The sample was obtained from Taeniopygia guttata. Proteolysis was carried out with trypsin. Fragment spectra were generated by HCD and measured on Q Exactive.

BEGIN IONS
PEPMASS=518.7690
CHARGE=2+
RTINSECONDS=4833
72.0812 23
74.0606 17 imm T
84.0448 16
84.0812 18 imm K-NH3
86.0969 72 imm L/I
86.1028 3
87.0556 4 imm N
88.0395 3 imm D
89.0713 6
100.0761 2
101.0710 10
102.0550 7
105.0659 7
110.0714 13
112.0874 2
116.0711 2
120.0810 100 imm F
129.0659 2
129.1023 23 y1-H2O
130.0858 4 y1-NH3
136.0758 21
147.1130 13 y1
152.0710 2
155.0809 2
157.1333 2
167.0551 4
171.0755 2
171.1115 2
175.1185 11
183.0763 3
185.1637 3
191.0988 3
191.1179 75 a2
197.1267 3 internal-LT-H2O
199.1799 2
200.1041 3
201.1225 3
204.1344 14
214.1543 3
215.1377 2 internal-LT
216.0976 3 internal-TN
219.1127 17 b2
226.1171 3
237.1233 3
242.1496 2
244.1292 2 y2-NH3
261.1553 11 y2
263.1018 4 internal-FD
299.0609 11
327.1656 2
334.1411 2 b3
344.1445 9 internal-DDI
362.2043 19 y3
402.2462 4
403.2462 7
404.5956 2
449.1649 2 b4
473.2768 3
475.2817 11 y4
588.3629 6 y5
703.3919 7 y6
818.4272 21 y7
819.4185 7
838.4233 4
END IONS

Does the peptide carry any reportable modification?
The answer is no.

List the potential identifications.
AFDDILTNK - very strong, 99%

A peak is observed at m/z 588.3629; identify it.
What appears at m/z 588.3629 is y5, namely the last 5 residues (ILTNK), charge 1+.